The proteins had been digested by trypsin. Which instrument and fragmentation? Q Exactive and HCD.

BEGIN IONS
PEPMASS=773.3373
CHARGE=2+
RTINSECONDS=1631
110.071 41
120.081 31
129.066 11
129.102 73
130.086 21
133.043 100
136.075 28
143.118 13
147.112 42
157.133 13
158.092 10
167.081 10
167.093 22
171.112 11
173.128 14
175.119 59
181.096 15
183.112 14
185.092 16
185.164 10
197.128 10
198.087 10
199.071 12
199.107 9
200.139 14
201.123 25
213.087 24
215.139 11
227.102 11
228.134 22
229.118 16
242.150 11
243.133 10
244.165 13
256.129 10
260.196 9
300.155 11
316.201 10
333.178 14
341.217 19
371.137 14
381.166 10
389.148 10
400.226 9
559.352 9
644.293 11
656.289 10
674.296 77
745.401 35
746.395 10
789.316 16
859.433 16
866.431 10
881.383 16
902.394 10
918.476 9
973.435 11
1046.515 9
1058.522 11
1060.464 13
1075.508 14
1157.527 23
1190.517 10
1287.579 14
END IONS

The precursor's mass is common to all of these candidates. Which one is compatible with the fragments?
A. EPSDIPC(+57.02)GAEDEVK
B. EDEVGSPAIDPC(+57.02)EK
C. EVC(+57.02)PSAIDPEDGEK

Option C. Count the b and y ions that match: 2 for A, 1 for B and 10 for C.

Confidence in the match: 99%
Explained peaks:
m/z 129.10: y1-H2O
m/z 130.09: y1-NH3
m/z 133.04: imm. C(cam)
m/z 147.11: y1
m/z 201.12: a2
m/z 229.12: b2
m/z 256.13: internal PSA
m/z 300.16: internal AID
m/z 333.18: y3
m/z 371.14: b3-H2O
m/z 389.15: b3
m/z 656.29: y6-H2O
m/z 674.30: y6
m/z 789.32: y7
m/z 902.39: y8
m/z 973.44: y9
m/z 1060.46: y10
m/z 1157.53: y11